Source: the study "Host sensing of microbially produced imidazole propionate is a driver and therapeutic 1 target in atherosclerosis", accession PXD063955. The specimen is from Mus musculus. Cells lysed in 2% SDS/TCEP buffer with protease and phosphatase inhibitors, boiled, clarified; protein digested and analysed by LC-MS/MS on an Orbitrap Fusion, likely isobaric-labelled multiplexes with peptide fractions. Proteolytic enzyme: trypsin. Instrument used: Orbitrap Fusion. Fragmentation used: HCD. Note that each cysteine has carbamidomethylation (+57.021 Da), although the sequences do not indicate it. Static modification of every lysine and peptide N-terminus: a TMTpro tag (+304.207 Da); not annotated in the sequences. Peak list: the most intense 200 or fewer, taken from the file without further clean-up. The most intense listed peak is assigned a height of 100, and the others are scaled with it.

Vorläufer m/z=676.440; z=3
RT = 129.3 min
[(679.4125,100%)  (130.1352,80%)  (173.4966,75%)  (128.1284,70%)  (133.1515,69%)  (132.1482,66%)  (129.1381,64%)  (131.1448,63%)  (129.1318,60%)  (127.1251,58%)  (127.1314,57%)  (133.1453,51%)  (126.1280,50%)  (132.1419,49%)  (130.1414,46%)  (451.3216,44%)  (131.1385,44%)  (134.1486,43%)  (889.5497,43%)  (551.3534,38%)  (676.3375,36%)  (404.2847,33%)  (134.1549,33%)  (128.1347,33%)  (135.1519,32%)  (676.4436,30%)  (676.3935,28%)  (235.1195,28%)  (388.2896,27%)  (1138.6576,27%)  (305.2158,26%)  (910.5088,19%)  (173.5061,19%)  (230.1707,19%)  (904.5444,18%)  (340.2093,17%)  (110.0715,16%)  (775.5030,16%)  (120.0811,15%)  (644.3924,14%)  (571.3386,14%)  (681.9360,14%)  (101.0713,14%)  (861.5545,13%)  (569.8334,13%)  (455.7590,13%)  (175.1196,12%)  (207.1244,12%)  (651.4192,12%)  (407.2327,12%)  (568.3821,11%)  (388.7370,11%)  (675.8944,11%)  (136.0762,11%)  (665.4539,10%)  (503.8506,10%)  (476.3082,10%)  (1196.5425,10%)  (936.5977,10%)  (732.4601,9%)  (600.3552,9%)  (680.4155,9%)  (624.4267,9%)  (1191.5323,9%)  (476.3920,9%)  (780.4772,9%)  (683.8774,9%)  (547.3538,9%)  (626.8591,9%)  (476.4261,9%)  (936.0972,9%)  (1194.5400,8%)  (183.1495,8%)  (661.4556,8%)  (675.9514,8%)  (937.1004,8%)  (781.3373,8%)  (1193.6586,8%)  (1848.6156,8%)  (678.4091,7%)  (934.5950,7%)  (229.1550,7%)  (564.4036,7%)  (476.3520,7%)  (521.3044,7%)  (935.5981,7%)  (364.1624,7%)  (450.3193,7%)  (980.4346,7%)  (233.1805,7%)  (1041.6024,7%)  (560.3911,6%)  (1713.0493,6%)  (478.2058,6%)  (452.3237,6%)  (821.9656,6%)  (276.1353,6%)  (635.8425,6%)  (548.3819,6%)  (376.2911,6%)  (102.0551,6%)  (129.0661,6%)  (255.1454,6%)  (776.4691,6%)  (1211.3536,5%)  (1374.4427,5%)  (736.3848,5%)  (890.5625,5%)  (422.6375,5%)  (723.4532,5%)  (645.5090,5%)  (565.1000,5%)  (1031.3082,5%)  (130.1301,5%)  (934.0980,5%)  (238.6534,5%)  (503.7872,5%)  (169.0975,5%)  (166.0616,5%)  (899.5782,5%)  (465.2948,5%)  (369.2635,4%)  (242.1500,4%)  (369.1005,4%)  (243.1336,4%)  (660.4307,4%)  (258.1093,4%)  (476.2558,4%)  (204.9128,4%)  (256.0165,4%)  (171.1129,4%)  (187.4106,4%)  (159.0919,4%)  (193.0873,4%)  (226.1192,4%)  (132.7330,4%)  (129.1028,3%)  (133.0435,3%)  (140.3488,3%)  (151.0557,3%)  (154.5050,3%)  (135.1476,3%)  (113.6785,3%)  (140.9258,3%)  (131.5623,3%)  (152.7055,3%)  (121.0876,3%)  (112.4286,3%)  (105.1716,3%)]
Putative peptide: KVLGLQDTIK (probable, 90%)
PTMs: only the fixed ones; Share of listed intensity explained: 49%; Backbone bonds with an ion: 7 of 9; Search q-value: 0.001; Protein match: Paralemmin-1 (Palm, Q9Z0P4); Protein's organism: Mus musculus; Precursor neutral mass: 2026.298 Da; Residues the ladder does not order: V2-G4
Labelled peaks:
- y1, 451.3216
- y2, 564.4036
- y3, 665.4539
- y4, 780.4772
- b1^2, 369.2635
- b4^2, 503.8506
- b5^2, 560.3911
- b6^2, 624.4267
- b7^2, 681.9360
- b8^2, 732.4601
- b8-H2O^2, 723.4532
- parent^3, 676.4436
- imm Q, 101.0713
- cleaved tag, 305.2158
- reporter ion, 126.1280
- reporter ion, 127.1251
- reporter ion, 127.1314
- reporter ion, 128.1284
- reporter ion, 128.1347
- reporter ion, 129.1318
- reporter ion, 129.1381
- reporter ion, 130.1301
- reporter ion, 130.1352
- reporter ion, 130.1414
- reporter ion, 131.1385
- reporter ion, 131.1448
- reporter ion, 132.1419
- reporter ion, 132.1482
- reporter ion, 133.1453
- reporter ion, 133.1515
- reporter ion, 134.1486
- reporter ion, 134.1549
- reporter ion, 135.1476
- reporter ion, 135.1519
- y1 isotope, 452.3237